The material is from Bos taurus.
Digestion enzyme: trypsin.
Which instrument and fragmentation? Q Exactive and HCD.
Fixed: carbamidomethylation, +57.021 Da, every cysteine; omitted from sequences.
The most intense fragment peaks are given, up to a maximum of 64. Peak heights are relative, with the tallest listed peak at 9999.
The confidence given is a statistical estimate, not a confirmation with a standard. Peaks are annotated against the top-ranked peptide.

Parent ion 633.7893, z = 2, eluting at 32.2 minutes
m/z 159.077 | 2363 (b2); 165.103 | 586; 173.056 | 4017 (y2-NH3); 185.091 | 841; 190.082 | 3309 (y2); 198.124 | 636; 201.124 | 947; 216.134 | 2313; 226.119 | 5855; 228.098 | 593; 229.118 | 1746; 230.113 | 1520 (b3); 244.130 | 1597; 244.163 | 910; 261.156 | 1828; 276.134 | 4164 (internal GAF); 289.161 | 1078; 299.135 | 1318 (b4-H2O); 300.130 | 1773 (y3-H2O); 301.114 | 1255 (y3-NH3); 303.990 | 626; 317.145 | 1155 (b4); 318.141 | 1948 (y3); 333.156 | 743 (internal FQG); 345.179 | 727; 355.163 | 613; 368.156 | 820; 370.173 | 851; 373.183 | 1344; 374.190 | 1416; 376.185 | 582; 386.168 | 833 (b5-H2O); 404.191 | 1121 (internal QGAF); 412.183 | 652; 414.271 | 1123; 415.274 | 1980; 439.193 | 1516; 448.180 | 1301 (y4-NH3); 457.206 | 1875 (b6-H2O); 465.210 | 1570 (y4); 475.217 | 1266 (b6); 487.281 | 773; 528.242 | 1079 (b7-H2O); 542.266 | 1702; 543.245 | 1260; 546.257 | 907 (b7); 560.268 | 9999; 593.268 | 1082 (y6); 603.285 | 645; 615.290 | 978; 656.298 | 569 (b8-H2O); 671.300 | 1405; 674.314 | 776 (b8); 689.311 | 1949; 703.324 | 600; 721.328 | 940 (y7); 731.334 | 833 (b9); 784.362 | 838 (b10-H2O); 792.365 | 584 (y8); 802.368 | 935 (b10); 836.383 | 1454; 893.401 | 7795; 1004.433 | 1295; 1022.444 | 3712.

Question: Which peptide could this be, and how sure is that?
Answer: SAASSAAQGAFQGN (99%)
Further peaks fit a co-eluting peptide: GSVEGFEPSDNK (2+, m/z 633.29): b3 244.130, y2 261.156, y3 376.185, y5 560.268, y6 689.311, y7 836.383, y8 893.401, y9 1022.444